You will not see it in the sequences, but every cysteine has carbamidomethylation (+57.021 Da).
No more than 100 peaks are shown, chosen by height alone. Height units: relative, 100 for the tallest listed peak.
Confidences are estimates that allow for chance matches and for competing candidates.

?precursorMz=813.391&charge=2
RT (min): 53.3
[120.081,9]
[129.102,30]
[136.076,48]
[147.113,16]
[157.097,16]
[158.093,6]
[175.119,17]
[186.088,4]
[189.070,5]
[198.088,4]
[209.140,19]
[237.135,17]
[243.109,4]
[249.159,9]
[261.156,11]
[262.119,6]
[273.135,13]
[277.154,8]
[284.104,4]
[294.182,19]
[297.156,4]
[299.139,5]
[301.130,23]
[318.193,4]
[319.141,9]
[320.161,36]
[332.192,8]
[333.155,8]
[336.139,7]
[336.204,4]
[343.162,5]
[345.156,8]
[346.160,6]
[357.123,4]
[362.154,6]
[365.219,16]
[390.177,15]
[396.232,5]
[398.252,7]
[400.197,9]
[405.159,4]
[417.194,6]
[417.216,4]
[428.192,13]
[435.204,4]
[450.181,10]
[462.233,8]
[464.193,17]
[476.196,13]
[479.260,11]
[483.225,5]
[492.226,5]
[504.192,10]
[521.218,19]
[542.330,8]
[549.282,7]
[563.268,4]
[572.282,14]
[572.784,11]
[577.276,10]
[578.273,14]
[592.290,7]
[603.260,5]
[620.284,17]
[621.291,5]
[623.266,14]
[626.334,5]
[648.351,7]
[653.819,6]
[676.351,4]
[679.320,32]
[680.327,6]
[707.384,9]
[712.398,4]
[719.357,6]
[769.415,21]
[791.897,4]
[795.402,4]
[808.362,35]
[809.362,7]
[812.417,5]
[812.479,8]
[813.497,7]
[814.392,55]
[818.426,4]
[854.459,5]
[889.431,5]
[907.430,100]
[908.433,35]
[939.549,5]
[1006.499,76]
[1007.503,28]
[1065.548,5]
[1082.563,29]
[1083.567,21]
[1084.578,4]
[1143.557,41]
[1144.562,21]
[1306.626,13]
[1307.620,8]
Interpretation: [+43.0058]-IYYHVVETGSMGAR, 99%
Elemental formula: C71H108N20O22S | Calculated mass: 1624.7668 Da | Bond coverage: 9 of 13 | Neutral mass: 1624.767 Da
What each peak is: 129.10 [a1], 136.08 [Y immonium], 157.10 [b1], 158.09 [y1-NH3], 175.12 [y1], 189.07 [internal MG], 209.14 [internal HV-CO], 237.14 [internal HV], 273.14 [internal YH-CO], 301.13 [internal YH], 320.16 [b2], 336.20 [internal HVV], 400.20 [internal YHV], 417.19 [y4-NH3], 464.19 [internal YYH], 483.23 [b3], 572.28 [y11^2], 572.78 [y11^2 iso1], 578.27 [y6], 592.29 [a4], 620.28 [b4], 621.29 [b4 iso1], 653.82 [y12^2], 679.32 [y7], 680.33 [y7 iso1], 719.36 [b5], 808.36 [y8], 809.36 [y8 iso1], 818.43 [b6], 907.43 [y9], 908.43 [y9 iso1], 1006.50 [y10], 1007.50 [y10 iso1], 1143.56 [y11], 1144.56 [y11 iso1], 1306.63 [y12], 1307.62 [y12 iso1]

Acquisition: Species sampled: Homo sapiens. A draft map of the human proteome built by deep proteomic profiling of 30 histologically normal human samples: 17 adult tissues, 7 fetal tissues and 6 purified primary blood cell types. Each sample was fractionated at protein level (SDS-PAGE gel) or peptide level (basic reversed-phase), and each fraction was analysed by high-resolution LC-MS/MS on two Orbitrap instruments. Sample details: clinical group: histologically normal; time: adult; material: monocytes; extract: basic reversed-phase peptide fractionation; method: basic reversed-phase fractionation, LTQ Orbitrap Elite; fraction: 26. Proteolysis: trypsin. Note that fragmentation was by HCD.